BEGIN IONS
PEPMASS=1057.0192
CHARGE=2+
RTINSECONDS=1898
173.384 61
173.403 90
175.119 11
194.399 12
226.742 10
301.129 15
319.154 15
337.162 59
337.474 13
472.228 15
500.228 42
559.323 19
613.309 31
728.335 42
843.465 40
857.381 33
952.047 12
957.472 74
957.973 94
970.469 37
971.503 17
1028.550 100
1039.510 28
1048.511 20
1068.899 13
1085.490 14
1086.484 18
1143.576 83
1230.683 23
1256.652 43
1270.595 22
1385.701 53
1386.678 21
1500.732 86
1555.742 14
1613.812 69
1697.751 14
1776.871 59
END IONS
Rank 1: AQHYLDEIDGQGGAVAAIER
Assignment confidence: 0.99
Theoretical neutral mass: 2112.0236 Da; Precursor error: +0.1 ppm; Explained intensity: 74%; From protein: Methylmalonyl-CoA mutase (scpA1, A0A0D8FXW3); Species: Ferrimicrobium acidiphilum; Precursor neutral mass: 2112.024 Da
Peak identities:
mz,ion
175.119,y1+
559.323,y5+
843.465,y9+
1028.550,y11+
1143.576,y12+
1256.652,y13+
1385.701,y14+
1500.732,y15+
1613.812,y16+
1776.871,y17+
957.472,y18++
337.162,b3+
500.228,b4+
613.309,b5+
728.335,b6+
857.381,b7+
970.469,b8+
1085.490,b9+
319.154,b3-H2O+
472.228,a4+
1048.511,precursor-NH3++
301.129,int(HY)
957.973,y18++ isotope

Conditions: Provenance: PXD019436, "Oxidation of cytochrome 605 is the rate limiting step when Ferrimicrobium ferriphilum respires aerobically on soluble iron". Sample source (organism): Ferrimicrobium acidiphilum DSM 19497. Conditions of this sample: run type: fraction series; strain: DSM 19497; material: cells; fraction: basic reverse phase fraction 06. The proteins were cleaved with trypsin. Mass spectrometer Orbitrap Fusion, fragmentation HCD.